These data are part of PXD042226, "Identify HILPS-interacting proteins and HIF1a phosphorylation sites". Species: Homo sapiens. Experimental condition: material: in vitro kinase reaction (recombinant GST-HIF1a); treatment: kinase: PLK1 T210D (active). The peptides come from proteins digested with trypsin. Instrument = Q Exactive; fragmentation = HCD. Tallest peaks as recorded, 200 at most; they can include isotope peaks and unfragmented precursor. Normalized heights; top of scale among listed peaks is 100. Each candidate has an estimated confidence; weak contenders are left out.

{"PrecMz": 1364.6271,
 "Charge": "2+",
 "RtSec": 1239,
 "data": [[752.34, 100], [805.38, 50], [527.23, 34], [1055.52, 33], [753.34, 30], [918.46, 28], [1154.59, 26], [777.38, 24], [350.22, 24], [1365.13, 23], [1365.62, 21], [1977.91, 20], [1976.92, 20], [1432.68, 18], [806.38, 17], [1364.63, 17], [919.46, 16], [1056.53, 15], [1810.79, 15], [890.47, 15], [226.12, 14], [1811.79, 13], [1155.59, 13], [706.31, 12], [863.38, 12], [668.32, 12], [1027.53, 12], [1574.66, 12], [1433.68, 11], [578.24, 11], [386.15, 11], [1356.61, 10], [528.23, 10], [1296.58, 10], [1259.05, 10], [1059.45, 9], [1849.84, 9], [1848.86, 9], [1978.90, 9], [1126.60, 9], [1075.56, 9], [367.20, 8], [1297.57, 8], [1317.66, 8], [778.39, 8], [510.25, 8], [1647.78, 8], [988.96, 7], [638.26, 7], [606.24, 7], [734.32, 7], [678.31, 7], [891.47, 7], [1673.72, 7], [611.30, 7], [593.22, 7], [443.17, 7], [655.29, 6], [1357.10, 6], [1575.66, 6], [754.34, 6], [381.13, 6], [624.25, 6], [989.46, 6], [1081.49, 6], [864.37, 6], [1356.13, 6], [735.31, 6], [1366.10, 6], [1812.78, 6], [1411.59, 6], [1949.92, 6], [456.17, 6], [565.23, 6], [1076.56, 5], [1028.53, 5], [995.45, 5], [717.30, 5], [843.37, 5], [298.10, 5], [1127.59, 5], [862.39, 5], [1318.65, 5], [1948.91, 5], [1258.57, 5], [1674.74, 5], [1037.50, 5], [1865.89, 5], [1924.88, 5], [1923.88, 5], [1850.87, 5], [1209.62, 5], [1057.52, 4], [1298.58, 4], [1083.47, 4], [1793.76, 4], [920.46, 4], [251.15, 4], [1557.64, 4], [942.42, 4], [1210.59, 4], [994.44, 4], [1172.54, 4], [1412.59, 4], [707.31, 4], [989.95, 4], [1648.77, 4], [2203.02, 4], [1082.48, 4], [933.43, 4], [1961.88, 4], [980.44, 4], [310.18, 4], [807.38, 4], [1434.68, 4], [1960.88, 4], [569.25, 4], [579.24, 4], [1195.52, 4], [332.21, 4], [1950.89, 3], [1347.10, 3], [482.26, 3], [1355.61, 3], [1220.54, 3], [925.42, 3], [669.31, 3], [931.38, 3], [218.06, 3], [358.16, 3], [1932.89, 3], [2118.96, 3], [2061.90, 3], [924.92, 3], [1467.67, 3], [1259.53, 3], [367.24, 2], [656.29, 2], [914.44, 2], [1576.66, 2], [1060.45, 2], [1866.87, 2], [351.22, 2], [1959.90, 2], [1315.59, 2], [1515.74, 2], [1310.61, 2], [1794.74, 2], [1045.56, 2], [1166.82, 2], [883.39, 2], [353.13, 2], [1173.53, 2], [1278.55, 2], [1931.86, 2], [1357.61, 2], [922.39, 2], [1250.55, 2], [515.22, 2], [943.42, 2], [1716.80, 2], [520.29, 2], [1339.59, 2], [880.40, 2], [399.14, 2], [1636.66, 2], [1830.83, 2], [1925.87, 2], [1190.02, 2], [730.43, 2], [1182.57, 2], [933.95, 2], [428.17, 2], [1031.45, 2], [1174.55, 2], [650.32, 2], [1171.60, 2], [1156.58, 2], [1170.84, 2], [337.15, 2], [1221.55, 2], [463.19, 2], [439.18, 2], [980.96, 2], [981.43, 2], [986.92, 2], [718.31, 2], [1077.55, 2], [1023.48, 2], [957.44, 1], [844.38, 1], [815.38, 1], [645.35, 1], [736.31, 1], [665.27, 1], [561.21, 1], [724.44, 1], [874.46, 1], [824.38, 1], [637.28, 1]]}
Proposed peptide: VLHC(cam)TGHIHVYDTNSNQPQC(cam)GYK
Match confidence: very strong, 99%
Molecular formula: C116H174N36O37S2
Calculated monoisotopic mass: 2727.2282 Da
Precursor error: +4.2 ppm
Bonds covered: 20 of 22
From protein: Hypoxia-inducible factor 1-alpha (HIF1A, Q16665)
Residues: 191-213
Peak identities:
218.06: int(C(cam)G)
226.12: int(QP)
251.15: int(LH)
298.10: int(HC(cam))
310.18: y2
332.21: b3-H2O
350.22: b3
351.22: b3 isotope
367.20: y3
381.13: int(C(cam)GY)
386.15: int(PQC(cam))
443.17: int(PQC(cam)G)
456.17: int(HC(cam)TG)
482.26: a4
510.25: b4
515.22: int(HVYD)
527.23: y4
528.23: y4 isotope
606.24: int(PQC(cam)GY)
611.30: b5
638.26: y5-NH3
650.32: b6-H2O
655.29: y5
656.29: y5 isotope
668.32: b6
706.31: y12^2
735.31: y6-NH3
736.31: y6-NH3 isotope
752.34: y6
753.34: y6 isotope
754.34: y6 2nd isotope
777.38: a7
778.39: a7 isotope
805.38: b7
806.38: b7 isotope
807.38: b7 2nd isotope
815.38: b14-H2O^2
824.38: b14^2
863.38: y7-NH3
880.40: y7
890.47: a8
891.47: a8 isotope
918.46: b8
919.46: b8 isotope
920.46: b8 2nd isotope
924.92: b16^2
925.42: b16^2 isotope
980.44: b17-NH3^2
988.96: b17^2
989.46: b17^2 isotope
994.44: y8
1027.53: a9
1028.53: a9 isotope
1037.50: b18^2
1055.52: b9
1056.53: b9 isotope
1081.49: y9
1126.60: a10
1154.59: b10
1155.59: b10 isotope
1172.54: b20-H2O^2
1190.02: y20^2
1195.52: y10
1258.57: y21^2
1278.55: y11-H2O
1296.58: y11
1297.57: y11 isotope
1298.58: y11 2nd isotope
1317.66: b11
1355.61: precursor-H2O^2
1364.63: precursor^2
1365.13: precursor^2 isotope
1365.62: precursor^2 2nd isotope
1411.59: y12
1412.59: y12 isotope
1432.68: b12
1433.68: b12 isotope
1434.68: b12 2nd isotope
1515.74: b13-H2O
1557.64: y13-NH3
1574.66: y13
1575.66: y13 isotope
1576.66: y13 2nd isotope
1647.78: b14
1673.72: y14
1716.80: b15-H2O
1793.76: y15-NH3
1810.79: y15
1811.79: y15 isotope
1812.78: y15 2nd isotope
1830.83: b16-H2O
1848.86: b16
1923.88: y16
1924.88: y16 isotope
1925.87: y16 2nd isotope
1948.91: a17
1949.92: a17 isotope
1959.90: b17-NH3
1976.92: b17
1977.91: b17 isotope
1978.90: b17 2nd isotope